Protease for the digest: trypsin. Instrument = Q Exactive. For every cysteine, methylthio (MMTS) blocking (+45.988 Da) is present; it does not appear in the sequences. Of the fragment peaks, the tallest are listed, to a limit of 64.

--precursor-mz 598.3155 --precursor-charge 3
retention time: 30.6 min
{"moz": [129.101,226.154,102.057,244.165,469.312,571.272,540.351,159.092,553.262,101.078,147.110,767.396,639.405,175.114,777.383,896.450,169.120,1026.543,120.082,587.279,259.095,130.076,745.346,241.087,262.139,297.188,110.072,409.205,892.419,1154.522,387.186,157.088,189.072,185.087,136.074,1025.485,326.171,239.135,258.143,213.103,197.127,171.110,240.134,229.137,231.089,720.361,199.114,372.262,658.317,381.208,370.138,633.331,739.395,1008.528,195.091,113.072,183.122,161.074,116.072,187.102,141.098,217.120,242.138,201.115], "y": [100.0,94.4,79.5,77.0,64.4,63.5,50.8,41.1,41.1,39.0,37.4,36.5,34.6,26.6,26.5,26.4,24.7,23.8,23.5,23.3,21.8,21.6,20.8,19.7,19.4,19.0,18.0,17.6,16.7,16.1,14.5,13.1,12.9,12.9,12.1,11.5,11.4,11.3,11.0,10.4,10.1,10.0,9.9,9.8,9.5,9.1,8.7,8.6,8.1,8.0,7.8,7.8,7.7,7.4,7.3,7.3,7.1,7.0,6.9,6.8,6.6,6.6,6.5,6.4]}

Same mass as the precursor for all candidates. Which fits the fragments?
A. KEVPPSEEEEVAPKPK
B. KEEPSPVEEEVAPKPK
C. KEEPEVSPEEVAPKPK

Answer: B, KEEPSPVEEEVAPKPK. How many b and y ions match? 11 for A, 13 for B and 10 for C.

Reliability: confident
Ions assigned:
y1-H2O	129.101
y2-H2O	226.154
imm. E	102.057
y2	244.165
y4	469.312
b5	571.272
y5	540.351
b5-H2O	553.262
y1	147.110
b7	767.396
b8	896.450
y9	1026.543
b10	1154.522
b3	387.186
b9	1025.485
int. PVE	326.171
b2	258.143
b2-H2O	240.134
y3	372.262
a7	739.395
y9-H2O	1008.528